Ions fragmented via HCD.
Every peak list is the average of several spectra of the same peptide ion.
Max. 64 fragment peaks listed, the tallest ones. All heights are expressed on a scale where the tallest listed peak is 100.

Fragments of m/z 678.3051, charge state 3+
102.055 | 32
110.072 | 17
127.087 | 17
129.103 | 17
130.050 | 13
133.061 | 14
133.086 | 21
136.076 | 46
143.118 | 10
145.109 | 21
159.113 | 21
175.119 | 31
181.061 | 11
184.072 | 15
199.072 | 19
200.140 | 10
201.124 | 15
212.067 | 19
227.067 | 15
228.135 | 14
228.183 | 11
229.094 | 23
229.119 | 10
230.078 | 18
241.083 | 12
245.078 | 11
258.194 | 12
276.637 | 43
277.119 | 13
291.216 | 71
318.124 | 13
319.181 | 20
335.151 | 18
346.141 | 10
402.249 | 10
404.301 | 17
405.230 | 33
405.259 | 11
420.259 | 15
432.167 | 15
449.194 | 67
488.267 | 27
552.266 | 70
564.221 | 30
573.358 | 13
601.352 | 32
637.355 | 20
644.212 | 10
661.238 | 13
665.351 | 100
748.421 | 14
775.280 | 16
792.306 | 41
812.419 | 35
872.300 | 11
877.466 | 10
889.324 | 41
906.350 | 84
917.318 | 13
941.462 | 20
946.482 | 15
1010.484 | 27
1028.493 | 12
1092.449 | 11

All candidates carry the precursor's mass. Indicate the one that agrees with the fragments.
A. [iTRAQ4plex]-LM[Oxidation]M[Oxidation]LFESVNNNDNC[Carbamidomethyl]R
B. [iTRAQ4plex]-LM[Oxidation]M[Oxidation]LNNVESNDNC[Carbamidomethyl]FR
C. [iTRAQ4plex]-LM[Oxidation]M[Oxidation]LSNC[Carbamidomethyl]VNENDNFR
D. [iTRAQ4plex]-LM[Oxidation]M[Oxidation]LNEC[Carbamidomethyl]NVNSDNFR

Option: A; peptide: [iTRAQ4plex]-LM[Oxidation]M[Oxidation]LFESVNNNDNC[Carbamidomethyl]R.

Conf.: very strong, 99%
Peak identities: 102.055 = imm(E), 145.109 = whole tag, 175.119 = y1, 229.094 = int NN, 230.078 = int ND, 258.194 = b1, 277.119 = int FE, 318.124 = y2-NH3, 335.151 = y2, 405.230 = b2, 432.167 = y3-NH3, 449.194 = y3, 488.267 = b3-CH4SO, 552.266 = b3, 564.221 = y4, 601.352 = b4-CH4SO, 637.355 = a4, 661.238 = y5-NH3, 665.351 = b4, 748.421 = b5-CH4SO, 775.280 = y6-NH3, 792.306 = y6, 812.419 = b5, 877.466 = b6-CH4SO, 889.324 = y7-NH3, 906.350 = y7, 941.462 = b6, 1010.484 = b7-H2O, 1028.493 = b7, 1092.449 = y9